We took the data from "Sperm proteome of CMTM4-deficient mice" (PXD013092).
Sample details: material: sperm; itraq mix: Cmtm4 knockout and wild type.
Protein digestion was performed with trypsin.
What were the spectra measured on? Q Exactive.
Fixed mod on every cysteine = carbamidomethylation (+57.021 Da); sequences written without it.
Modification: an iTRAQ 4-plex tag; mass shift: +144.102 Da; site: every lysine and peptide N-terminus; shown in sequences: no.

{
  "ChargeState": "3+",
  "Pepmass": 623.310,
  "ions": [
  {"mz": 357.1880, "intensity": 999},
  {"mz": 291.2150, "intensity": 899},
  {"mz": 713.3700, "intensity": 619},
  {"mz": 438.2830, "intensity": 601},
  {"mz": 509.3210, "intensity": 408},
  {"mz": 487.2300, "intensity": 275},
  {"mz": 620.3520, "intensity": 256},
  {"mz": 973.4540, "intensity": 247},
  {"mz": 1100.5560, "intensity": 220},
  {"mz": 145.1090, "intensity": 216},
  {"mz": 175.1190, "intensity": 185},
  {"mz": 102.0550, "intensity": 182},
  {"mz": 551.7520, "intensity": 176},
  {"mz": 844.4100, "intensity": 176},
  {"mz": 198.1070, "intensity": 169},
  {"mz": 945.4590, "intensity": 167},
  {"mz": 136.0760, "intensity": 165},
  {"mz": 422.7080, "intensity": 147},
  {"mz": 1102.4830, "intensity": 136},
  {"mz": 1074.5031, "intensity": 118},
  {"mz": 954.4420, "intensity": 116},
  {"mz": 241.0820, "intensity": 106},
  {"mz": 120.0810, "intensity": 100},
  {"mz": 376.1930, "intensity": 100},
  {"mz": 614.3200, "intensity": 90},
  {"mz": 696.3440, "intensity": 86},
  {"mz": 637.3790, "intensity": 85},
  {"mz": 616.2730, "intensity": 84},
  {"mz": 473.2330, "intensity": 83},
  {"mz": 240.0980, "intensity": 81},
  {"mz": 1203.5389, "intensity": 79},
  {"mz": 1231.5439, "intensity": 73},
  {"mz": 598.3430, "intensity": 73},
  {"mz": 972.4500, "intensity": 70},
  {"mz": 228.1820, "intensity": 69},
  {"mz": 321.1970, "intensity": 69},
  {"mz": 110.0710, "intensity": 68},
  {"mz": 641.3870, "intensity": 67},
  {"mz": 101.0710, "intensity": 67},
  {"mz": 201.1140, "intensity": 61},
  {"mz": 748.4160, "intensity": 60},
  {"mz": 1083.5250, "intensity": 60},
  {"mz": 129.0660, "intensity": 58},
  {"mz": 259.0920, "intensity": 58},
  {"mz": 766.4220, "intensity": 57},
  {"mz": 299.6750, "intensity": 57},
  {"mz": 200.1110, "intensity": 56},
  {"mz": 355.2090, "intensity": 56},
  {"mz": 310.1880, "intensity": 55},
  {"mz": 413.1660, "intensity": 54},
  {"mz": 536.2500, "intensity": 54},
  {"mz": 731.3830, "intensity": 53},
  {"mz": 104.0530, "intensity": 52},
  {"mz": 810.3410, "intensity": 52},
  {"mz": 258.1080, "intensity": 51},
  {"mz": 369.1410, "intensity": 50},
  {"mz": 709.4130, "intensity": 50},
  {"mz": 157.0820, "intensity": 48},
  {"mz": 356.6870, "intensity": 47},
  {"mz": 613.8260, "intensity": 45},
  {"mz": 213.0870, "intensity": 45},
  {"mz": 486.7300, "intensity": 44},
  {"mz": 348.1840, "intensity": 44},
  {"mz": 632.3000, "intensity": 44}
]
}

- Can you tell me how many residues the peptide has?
  13 residues in total.

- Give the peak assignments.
  291.22 y1, 438.28 y2, 509.32 y3, 637.38 y4, 766.42 y5, 598.34 b4, 299.68 b4++, 713.37 b5, 357.19 b5++, 844.41 b6, 422.71 b6++, 973.45 b7, 487.23 b7++, 551.75 b8++, 1231.54 b9, 616.27 b9++, 620.35 y4-NH3, 748.42 y5-H2O, 696.34 b5-NH3, 348.18 b5-H2O++, 945.46 a7, 1203.54 a9, 240.10 int EQ-H2O, 241.08 int EE-H2O, 258.11 int EQ, 259.09 int EE, 413.17 int PAED, 101.07 immonium Q, 102.06 immonium E, 104.05 immonium M, 120.08 immonium F, 145.11 intact tag

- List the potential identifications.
  RPAEDMEEEQAFK, very strong